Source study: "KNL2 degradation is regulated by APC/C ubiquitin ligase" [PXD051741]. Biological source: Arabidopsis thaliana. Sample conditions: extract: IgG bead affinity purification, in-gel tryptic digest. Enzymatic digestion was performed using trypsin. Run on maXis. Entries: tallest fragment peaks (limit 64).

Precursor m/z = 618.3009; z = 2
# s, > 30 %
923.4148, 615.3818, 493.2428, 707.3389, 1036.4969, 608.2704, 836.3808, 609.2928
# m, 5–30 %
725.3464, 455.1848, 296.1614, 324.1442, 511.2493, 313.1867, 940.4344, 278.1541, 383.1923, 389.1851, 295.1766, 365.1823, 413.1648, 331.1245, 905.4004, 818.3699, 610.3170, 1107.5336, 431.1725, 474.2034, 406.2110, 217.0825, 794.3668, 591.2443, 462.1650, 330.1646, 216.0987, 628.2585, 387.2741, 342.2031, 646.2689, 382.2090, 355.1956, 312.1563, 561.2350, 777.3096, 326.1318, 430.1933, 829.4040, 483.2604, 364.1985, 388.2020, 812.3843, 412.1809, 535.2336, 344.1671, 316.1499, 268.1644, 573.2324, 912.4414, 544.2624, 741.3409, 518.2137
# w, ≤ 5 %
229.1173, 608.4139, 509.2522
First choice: QALSEVDSQMK
Probability correct: 99%
Calculated monoisotopic mass: 1234.5864 Da
Error: +0.7 ppm
Explained intensity: 70%
Neutral mass: 1234.587 Da
Peak labels: 278.1541 -> y2, 406.2110 -> y3, 493.2428 -> y4, 608.2704 -> y5, 707.3389 -> y6, 836.3808 -> y7, 923.4148 -> y8, 1036.4969 -> y9, 1107.5336 -> y10, 313.1867 -> b3, 388.2020 -> y3-H2O, 389.1851 -> y3-NH3, 591.2443 -> y5-NH3, 818.3699 -> y7-H2O, 905.4004 -> y8-H2O, 295.1766 -> b3-H2O, 296.1614 -> b3-NH3, 382.2090 -> b4-H2O, 383.1923 -> b4-NH3, 511.2493 -> b5-H2O, 610.3170 -> b6-H2O, 725.3464 -> b7-H2O, 812.3843 -> b8-H2O, 940.4344 -> b9-H2O, 609.2928 -> prec-H2O++, 216.0987 -> int SQ, 217.0825 -> int SE, 229.1173 -> int EV, 312.1563 -> int LSE-H2O, 316.1499 -> int SEV, 330.1646 -> int LSE, 331.1245 -> int DSQ, 430.1933 -> int VDSQ, 462.1650 -> int DSQM